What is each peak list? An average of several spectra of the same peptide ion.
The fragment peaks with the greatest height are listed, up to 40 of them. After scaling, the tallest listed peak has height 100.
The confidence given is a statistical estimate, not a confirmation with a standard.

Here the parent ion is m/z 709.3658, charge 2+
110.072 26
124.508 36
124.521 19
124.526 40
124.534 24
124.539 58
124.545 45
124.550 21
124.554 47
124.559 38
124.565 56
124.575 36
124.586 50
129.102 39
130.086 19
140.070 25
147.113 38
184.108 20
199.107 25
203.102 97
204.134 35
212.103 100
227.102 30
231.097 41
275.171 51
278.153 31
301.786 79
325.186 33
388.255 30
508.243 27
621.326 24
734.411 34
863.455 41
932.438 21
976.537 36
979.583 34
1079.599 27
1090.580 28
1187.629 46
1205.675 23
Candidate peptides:
1. TEPNLELLTEMK, 0.99
Modifications: none
Chemical formula: C61H104N14O22S
Calculated monoisotopic mass: 1416.7170 Da
Bonds covered: 9 of 11
Source protein: Iron(3+)-hydroxamate-binding protein FhuD (fhuD, P07822)
Protein positions: 85-96
Species: Escherichia coli
Stretches of unproven order: T1-E2, T9-E10
Labelled peaks: y1 (147.113); y2 (278.153); y4 (508.243); y5 (621.326); y6 (734.411); y7 (863.455); y8 (976.537); y9 (1090.580); y10 (1187.629); b2 (231.097); y1-H2O (129.102); y1-NH3 (130.086); a2 (203.102); PNL internal (325.186)

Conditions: The sample was prepared from Escherichia coli. Method used for fragmentation: HCD.